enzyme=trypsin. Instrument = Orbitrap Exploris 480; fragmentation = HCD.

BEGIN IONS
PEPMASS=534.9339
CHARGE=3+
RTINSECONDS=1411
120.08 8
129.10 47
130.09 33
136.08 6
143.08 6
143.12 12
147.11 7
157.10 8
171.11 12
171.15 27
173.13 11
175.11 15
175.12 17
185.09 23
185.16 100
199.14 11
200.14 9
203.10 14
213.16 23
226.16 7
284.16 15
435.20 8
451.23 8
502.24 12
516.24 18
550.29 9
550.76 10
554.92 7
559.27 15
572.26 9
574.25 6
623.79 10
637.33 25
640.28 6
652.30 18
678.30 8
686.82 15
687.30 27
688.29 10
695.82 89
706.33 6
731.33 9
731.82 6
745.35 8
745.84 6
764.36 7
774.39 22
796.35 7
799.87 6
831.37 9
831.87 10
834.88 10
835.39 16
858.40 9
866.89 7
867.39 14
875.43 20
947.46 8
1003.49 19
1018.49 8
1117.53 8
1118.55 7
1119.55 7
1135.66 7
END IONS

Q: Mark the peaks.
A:
F immonium	120.08
y(1)	175.12
a(2)	185.16
b(2)	213.16
y(3)	451.23
y(9)^2	502.24
y(4)	550.29
y(10)-NH3^2	550.76
y(10)^2	559.27
y(11)^2	623.79
y(5)	637.33
b(7)-NH3	640.28
y(12)^2	652.30
y(13)-H2O^2	686.82
y(13)-NH3^2	687.30
y(13)^2	695.82
b(14)-NH3^2	706.33
y(14)^2	745.35
y(6)	774.39
y(7)-NH3	858.40
y(7)	875.43
y(9)	1003.49
y(10)	1117.53

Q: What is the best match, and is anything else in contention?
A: LVSGENGATHSVFER - confident, 99%

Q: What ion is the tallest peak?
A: At m/z 185.16: a(2), corresponding to the first 2 residues (LV), charge 1+, minus CO.